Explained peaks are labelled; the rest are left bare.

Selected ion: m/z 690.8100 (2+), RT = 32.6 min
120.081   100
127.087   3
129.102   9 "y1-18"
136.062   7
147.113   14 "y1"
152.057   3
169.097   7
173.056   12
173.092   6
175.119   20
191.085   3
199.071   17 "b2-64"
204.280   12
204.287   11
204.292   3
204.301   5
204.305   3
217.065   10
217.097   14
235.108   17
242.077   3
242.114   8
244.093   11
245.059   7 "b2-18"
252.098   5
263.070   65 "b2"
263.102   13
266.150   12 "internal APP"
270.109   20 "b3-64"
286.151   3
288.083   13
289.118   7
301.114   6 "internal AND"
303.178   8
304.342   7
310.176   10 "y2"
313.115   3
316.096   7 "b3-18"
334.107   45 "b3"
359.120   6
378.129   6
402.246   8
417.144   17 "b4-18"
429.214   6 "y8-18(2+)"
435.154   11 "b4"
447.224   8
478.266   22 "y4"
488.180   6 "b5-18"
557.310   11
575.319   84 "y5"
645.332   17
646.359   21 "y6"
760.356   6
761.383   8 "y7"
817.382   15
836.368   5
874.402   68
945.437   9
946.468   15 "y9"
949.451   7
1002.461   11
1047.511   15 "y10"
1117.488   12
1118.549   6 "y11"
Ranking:
* M[+15.9949]DATANDAPPAYK, probability 0.99
Modifications: oxidation on M1
Molecular formula: C58H89N15O22S
Matched intensity: 46%
Backbone bonds with an ion: 9 of 12
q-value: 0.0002
Neutral mass: 1379.605 Da
Order taken from the database: M1-D2, A5-N6, P10-A11

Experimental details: Digestion was done with trypsin. What were the spectra measured on? Q Exactive.